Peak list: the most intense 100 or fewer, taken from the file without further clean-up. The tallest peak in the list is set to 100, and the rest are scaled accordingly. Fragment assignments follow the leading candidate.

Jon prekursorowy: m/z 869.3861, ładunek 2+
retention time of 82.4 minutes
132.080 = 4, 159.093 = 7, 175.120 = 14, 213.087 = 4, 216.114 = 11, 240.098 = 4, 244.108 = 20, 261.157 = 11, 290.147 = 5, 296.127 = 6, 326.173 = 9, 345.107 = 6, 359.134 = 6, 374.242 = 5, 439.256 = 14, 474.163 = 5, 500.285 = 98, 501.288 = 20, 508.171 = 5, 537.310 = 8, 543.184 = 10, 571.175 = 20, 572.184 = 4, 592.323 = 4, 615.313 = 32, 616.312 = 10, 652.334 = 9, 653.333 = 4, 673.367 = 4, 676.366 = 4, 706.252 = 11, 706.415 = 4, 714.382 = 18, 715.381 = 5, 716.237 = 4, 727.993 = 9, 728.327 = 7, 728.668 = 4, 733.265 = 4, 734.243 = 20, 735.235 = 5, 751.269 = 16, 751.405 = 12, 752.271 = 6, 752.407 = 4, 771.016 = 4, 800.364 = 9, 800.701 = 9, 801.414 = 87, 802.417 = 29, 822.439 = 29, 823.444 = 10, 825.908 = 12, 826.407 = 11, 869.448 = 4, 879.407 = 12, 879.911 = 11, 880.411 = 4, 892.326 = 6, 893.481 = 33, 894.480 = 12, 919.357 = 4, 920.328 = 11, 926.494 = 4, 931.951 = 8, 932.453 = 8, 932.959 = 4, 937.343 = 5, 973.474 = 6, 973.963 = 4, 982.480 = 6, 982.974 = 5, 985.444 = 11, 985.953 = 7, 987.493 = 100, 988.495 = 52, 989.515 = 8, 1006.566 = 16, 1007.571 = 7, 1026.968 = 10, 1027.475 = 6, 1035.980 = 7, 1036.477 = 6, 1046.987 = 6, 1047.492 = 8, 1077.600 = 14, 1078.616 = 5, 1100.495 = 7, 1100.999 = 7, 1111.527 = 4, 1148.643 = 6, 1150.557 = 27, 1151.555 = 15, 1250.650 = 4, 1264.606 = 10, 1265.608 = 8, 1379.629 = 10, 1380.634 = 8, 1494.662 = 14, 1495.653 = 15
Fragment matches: y1 +R at 175.120 | y2 +D at 290.147 | y4 +PL at 500.285 | y5 +D at 615.313 | y6 +V at 714.382 | y7 +S at 801.414 | y8 +W at 987.493 | y9 +Y at 1150.557 | y10 +N at 1264.606 | y11 +D at 1379.629 | y12 +D at 1494.662 | b2 +GW at 244.108 | b3 +D at 359.134 | b4 +D at 474.163 | b6 +NY at 751.269 | b7 +W at 937.343 | b5-NH3 at 571.175 | b6-H2O at 733.265 | b6-NH3 at 734.243 | b7-NH3 at 920.328 | a2 at 216.114 | int(DP) at 213.087 | int(DPL) at 326.173 | int(DDN) at 345.107 | int(DDNY) at 508.171 | imm(W) at 159.093 | y4 M+1 at 501.288 | b5-NH3 M+1 at 572.184 | y5 M+1 at 616.312 | y6 M+1 at 715.381 | b6 M+1 at 752.271 | y7 M+1 at 802.417 | y8 M+1 at 988.495 | y9 M+1 at 1151.555 | y10 M+1 at 1265.608 | y11 M+1 at 1380.634 | y12 M+1 at 1495.653
Match: GWDDNYWSVDPLDR (0.90)
Mods: none; Theoretical neutral mass: 1736.7431 Da; Precursor error: +8.4 ppm; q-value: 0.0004; Measured neutral mass: 1736.758 Da; Cleavage: one end was not made by the enzyme; Residues the ladder does not order: G1-W2, P11-L12

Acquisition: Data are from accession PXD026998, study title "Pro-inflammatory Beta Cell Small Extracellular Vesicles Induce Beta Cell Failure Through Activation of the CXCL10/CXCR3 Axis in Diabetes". Taxon: Mus musculus. Sample conditions: strain: MIN6; material: small extracellular vesicles from beta cells. Proteins were cut into peptides with trypsin. Precursors were fragmented using HCD; instrument: Orbitrap Fusion Lumos.